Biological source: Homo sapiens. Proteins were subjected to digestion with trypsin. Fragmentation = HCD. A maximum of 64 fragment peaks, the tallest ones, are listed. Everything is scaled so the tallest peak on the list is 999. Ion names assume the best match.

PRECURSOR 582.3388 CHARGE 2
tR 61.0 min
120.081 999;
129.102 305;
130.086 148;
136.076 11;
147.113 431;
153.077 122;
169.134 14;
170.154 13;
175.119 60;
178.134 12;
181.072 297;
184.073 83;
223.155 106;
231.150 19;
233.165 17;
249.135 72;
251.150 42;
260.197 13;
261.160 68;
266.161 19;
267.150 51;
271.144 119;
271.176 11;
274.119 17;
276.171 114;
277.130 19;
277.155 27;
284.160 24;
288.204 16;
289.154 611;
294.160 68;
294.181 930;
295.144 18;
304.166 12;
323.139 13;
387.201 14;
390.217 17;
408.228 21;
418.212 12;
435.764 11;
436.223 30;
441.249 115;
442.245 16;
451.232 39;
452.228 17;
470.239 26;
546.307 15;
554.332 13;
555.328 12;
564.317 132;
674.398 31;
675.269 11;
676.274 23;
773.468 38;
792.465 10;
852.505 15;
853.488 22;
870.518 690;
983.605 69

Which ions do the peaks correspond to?
175.119  y1 +R
288.204  y2 +I
674.398  y5 +SWL
773.468  y6 +V
870.518  y7 +P
435.764  y7²⁺
983.605  y8 +I
181.072  b1 +[+43.0058]-H
294.160  b2 +I
289.154  b5²⁺ +PVS
271.176  y2-NH3
852.505  y7-H2O
853.488  y7-NH3
153.077  a1
266.161  a2
274.119  internal SW
284.160  internal PVS
387.201  internal SWL
470.239  internal PVSW

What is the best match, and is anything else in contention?
[+43.0058]-HIPVSWLIR (firm, 99%)

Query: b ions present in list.
b1, b2 and b5.

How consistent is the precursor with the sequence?
The theoretical value, m/z 582.3378, yields a relative error of +1.7 ppm.